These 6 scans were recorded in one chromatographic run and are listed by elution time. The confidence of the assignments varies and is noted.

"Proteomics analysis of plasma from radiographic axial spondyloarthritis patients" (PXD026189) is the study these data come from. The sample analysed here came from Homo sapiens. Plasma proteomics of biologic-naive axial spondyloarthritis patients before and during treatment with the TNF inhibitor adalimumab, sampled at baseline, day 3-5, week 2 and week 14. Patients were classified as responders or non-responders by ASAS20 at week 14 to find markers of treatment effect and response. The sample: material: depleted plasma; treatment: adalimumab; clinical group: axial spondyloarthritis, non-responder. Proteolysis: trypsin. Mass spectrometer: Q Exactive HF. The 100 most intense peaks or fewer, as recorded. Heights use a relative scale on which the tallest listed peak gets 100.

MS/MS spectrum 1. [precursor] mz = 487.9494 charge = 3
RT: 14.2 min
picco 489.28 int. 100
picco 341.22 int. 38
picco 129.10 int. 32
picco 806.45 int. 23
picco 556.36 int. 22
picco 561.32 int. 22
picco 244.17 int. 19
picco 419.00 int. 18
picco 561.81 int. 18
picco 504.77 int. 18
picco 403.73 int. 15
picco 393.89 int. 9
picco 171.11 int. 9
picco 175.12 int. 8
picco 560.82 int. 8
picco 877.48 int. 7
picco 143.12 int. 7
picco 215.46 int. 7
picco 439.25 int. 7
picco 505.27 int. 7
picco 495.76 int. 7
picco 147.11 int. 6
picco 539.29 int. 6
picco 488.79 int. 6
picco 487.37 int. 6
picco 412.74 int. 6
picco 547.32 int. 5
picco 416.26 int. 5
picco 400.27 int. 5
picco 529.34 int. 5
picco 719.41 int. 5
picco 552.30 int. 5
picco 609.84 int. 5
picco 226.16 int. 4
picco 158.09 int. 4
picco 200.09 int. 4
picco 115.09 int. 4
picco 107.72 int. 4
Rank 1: RRHQQ(deam)TVTIPPK
ID confidence: 0.20
Alternatives: RRHQ(deam)QTVTIPPK (0.15); something else (0.65)
Peaks accounted for (first sequence):
147.11 y1
244.17 y2
341.22 y3
171.11 y3 2+
504.77 b8 2+
561.32 b9 2+
609.84 b10 2+
129.10 y1-H2O
226.16 y2-H2O
495.76 b8-H2O 2+
552.30 b9-H2O 2+
505.27 b8 2+ M+1
561.81 b9 2+ M+1

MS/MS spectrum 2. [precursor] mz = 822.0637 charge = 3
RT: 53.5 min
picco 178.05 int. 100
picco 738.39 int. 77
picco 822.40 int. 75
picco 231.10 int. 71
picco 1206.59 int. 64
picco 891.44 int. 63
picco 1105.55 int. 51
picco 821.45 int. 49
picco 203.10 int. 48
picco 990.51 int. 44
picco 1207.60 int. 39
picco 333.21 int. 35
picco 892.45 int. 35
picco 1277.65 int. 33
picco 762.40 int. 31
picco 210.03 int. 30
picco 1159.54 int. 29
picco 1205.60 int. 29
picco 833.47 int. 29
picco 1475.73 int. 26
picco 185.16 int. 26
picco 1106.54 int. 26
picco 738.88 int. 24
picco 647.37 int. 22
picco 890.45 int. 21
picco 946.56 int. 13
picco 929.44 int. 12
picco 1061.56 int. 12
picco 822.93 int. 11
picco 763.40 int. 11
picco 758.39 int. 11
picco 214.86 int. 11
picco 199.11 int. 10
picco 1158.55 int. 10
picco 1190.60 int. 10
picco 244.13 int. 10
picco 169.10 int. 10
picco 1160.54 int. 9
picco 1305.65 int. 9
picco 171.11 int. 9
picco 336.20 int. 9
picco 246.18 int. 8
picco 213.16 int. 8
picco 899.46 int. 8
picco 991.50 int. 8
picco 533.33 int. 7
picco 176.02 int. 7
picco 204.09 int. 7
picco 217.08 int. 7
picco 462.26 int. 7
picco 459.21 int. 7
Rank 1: TEIDKPSQMQ(deam)VTDVQ(deam)DNSISVK
ID confidence: 0.70
Alternatives: TEIDKPSQ(deam)MQVTDVQ(deam)DNSISVK (0.15); TEIDKPSQMQVTDVQ(deam)DNSISVK with an M+1 precursor (0.10)
Protein's organism: Homo sapiens
Peaks accounted for (first sequence):
246.18 y2
333.21 y3
533.33 y5
647.37 y6
762.40 y7
891.44 y8
990.51 y9
1105.55 y10
1206.59 y11
1305.65 y12
231.10 b2
459.21 b4
899.46 b8
1159.54 b10
203.10 a2
217.08 internal TD
244.13 internal DK
763.40 y7 M+1
892.45 y8 M+1
991.50 y9 M+1
1106.54 y10 M+1
1160.54 b10 M+1
1207.60 y11 M+1

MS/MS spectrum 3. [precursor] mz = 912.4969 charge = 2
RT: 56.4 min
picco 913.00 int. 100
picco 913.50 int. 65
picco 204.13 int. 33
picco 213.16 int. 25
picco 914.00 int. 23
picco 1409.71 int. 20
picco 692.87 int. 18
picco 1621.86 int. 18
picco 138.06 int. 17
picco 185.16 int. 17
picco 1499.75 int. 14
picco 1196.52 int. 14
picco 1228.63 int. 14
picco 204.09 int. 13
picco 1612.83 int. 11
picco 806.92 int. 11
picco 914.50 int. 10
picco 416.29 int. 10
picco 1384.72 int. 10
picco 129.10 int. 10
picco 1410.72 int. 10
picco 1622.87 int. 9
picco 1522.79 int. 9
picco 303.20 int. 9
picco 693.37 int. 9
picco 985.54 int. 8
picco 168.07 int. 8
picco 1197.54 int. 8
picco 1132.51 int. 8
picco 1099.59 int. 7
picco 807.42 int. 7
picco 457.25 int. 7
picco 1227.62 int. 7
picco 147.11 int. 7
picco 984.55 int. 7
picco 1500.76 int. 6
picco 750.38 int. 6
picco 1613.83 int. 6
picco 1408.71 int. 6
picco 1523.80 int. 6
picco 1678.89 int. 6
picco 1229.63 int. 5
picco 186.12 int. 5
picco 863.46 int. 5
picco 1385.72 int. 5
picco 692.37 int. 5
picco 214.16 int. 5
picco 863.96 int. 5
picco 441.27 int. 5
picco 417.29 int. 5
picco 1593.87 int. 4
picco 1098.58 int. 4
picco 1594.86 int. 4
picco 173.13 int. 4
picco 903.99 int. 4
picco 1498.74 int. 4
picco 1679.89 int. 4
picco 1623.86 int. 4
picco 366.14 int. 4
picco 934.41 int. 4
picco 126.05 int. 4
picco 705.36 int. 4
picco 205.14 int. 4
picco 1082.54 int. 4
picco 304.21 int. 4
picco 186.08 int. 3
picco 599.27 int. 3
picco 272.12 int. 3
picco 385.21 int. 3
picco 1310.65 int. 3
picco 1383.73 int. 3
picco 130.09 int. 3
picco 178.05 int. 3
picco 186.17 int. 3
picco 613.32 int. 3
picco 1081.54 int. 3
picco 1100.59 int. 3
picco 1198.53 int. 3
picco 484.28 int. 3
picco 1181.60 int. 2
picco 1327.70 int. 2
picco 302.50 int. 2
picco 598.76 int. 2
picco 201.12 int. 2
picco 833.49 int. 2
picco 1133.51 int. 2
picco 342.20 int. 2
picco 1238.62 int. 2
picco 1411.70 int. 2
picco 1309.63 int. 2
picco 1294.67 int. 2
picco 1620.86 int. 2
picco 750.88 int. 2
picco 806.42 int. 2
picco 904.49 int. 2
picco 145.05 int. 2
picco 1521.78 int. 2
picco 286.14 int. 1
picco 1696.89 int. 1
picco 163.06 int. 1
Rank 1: VLLDGVQ(deam)NPRAEDLVGK
ID confidence: 0.65
Alternatives: VLLDGVQN(deam)PRAEDLVGK (0.25)
Protein's organism: Homo sapiens
Peaks accounted for (first sequence):
147.11 y1
204.13 y2
303.20 y3
416.29 y4
984.55 y9
1098.58 y10
1227.62 y11
1383.73 y13
692.37 y13 2+
1498.74 y14
806.42 y15 2+
213.16 b2
441.27 b4
1408.71 b13
1521.78 b14
1620.86 b15
129.10 y1-H2O
130.09 y1-NH3
186.12 y2-H2O
185.16 a2
903.99 parent-NH3 2+
272.12 internal DGV
286.14 internal LDG
342.20 internal LLD
385.21 internal LDGV
186.17 a2 M+1
205.14 y2 M+1
214.16 b2 M+1
304.21 y3 M+1
417.29 y4 M+1
904.49 parent-NH3 2+ M+1

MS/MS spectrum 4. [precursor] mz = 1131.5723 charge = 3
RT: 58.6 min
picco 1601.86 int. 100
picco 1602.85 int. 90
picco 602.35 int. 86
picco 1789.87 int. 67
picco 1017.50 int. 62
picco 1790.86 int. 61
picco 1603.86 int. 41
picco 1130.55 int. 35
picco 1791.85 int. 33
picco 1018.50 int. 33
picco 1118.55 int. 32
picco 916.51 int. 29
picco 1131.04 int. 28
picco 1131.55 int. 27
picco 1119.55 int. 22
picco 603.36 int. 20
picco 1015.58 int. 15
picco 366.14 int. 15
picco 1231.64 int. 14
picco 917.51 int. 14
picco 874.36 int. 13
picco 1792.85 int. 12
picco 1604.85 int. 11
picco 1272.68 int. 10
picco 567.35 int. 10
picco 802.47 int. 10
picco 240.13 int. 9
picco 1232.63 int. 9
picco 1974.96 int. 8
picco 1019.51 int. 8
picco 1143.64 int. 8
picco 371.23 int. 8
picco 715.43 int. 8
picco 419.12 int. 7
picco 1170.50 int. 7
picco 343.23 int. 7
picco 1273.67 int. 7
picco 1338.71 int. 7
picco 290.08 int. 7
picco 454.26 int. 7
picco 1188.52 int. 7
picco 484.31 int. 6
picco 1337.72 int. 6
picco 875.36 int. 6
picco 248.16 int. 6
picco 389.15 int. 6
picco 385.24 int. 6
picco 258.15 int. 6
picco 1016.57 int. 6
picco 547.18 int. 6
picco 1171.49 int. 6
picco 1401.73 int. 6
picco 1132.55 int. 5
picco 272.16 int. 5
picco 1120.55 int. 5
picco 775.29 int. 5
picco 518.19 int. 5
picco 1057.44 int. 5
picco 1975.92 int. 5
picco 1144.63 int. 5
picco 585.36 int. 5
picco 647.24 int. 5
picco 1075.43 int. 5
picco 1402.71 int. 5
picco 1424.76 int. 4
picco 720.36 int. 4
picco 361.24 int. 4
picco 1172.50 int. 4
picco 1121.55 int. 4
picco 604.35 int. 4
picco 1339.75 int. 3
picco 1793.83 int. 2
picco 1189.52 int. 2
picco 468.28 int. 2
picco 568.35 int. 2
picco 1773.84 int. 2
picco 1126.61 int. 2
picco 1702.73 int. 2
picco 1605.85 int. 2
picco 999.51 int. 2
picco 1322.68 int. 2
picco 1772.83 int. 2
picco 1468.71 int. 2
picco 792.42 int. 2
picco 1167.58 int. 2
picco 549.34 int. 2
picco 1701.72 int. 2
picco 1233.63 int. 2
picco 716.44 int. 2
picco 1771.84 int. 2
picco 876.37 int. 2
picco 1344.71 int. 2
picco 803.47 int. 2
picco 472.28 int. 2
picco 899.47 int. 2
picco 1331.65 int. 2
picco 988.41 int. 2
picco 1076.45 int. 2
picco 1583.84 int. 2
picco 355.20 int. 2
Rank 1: EKITNC(cam)PSVNDGRWHHIAITWTSANGIWK with an M+1 precursor
ID confidence: 0.30
Alternatives: something else (0.70)
Peaks accounted for:
1231.64 y21 2+
258.15 b2
371.23 b3
472.28 b4
240.13 b2-H2O
454.26 b4-H2O
343.23 a3

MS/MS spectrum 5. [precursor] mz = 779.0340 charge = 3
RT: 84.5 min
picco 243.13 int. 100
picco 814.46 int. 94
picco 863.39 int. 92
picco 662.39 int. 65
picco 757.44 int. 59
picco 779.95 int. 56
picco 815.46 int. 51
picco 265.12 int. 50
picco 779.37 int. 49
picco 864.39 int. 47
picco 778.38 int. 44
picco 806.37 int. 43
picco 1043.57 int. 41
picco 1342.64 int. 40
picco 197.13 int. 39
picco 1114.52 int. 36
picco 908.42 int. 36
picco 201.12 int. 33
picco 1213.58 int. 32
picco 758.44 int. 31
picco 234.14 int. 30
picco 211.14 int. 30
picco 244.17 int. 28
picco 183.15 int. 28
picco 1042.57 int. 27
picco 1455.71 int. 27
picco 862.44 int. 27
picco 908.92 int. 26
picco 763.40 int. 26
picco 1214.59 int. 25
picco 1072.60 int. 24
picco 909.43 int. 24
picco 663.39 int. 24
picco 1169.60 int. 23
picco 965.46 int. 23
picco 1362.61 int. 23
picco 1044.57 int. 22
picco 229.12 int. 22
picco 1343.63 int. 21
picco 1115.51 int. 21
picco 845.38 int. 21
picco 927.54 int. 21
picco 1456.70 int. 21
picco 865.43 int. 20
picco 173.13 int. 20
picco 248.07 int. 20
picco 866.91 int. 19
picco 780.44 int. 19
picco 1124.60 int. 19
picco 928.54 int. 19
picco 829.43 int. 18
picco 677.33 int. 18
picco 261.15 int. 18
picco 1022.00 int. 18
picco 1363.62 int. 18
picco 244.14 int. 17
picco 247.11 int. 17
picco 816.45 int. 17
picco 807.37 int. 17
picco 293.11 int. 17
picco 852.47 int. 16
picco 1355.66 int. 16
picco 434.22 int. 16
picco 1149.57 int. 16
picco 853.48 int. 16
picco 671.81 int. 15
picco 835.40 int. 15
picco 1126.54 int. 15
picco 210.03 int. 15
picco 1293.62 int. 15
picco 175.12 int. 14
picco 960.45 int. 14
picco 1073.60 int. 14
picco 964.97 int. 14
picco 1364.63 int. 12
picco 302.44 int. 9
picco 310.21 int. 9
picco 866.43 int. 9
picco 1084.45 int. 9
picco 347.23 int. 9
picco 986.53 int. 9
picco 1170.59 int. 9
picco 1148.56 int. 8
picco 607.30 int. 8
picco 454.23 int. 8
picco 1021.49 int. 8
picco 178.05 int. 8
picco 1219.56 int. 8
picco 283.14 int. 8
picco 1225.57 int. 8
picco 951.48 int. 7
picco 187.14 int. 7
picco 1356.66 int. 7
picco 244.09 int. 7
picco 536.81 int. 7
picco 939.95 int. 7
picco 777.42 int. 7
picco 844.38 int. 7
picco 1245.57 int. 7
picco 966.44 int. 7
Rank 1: RLDYQ(deam)EGPPGVEISC(cam)WSVEL
ID confidence: 0.98
Monoisotopic mass: 2334.0838 Da
Bonds covered: 9 of 19
Protein's organism: Homo sapiens
Peaks accounted for:
261.15 y2
677.33 b5
806.37 b6
863.39 b7
960.45 b8
1114.52 b10
1213.58 b11
607.30 b11 2+
1342.64 b12
671.81 b12 2+
1455.71 b13
243.13 y2-H2O
845.38 b7-H2O
835.40 a7
244.14 y2-H2O M+1
807.37 b6 M+1
864.39 b7 M+1
1115.51 b10 M+1
1214.59 b11 M+1
1343.63 b12 M+1
1456.70 b13 M+1

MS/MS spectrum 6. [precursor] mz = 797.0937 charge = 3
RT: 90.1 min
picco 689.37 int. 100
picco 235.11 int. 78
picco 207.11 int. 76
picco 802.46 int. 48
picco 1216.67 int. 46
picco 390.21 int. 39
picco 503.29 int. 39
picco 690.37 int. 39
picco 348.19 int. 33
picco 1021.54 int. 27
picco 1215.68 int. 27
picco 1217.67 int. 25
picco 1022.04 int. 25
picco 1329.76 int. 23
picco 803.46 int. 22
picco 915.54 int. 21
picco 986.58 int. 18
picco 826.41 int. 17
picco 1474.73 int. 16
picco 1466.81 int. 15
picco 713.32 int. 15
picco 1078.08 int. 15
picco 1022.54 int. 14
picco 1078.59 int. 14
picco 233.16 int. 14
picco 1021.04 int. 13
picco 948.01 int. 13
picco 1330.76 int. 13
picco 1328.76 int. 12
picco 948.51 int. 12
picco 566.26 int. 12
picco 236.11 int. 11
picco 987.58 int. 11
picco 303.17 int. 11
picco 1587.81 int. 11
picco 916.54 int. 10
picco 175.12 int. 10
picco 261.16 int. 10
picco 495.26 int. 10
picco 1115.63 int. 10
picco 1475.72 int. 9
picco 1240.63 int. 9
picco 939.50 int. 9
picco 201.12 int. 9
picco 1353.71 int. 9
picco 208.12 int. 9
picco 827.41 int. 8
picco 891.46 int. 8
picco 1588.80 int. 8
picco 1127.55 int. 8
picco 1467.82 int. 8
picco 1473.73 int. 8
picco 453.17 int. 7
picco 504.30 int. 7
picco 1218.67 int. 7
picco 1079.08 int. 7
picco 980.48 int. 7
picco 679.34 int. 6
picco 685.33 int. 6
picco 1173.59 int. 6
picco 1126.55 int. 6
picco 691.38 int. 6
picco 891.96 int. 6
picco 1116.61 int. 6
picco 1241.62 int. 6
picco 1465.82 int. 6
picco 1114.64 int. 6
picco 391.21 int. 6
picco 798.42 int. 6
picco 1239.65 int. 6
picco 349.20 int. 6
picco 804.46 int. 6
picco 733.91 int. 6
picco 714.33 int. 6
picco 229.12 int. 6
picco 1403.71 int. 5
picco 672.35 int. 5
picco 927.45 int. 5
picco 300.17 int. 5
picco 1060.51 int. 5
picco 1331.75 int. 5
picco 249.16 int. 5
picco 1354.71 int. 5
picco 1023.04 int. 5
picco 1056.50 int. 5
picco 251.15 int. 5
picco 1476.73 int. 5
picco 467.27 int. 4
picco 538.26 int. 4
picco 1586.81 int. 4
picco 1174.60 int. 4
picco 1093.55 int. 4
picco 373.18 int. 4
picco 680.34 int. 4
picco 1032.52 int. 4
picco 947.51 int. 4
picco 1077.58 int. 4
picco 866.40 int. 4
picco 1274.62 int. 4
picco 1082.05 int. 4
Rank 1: AYIFIDEAHITQ(deam)ALIWLSQR
ID confidence: 0.98
Monoisotopic mass: 2388.2478 Da
Bonds covered: 16 of 19
Protein's organism: Homo sapiens
Peaks accounted for:
175.12 y1
303.17 y2
390.21 y3
503.29 y4
689.37 y5
802.46 y6
915.54 y7
986.58 y8
1115.63 y9
1216.67 y10
1329.76 y11
1466.81 y12
733.91 y12 2+
891.46 y15 2+
948.01 y16 2+
1021.54 y17 2+
1078.08 y18 2+
235.11 b2
348.19 b3
495.26 b4
1060.51 b9
1173.59 b10
1274.62 b11
1403.71 b12
1474.73 b13
1587.81 b14
373.18 y3-NH3
672.35 y5-NH3
939.50 y16-NH3 2+
207.11 a2
467.27 a4
201.12 internal LS
229.12 internal ID
233.16 internal IF-CO
251.15 internal HI
261.16 internal IF
300.17 internal IW
453.17 internal DEAH
208.12 a2 M+1
236.11 b2 M+1
349.20 b3 M+1
391.21 y3 M+1
504.30 y4 M+1
690.37 y5 M+1
691.38 y5 M+2
803.46 y6 M+1
804.46 y6 M+2
891.96 y15 2+ M+1
916.54 y7 M+1
948.51 y16 2+ M+1
987.58 y8 M+1
1022.04 y17 2+ M+1
1022.54 y17 2+ M+2
1023.04 y17 2+ M+3
1078.59 y18 2+ M+1
1079.08 y18 2+ M+2
1174.60 b10 M+1
1217.67 y10 M+1
1218.67 y10 M+2
1330.76 y11 M+1
1331.75 y11 M+2
1467.82 y12 M+1
1475.72 b13 M+1
1476.73 b13 M+2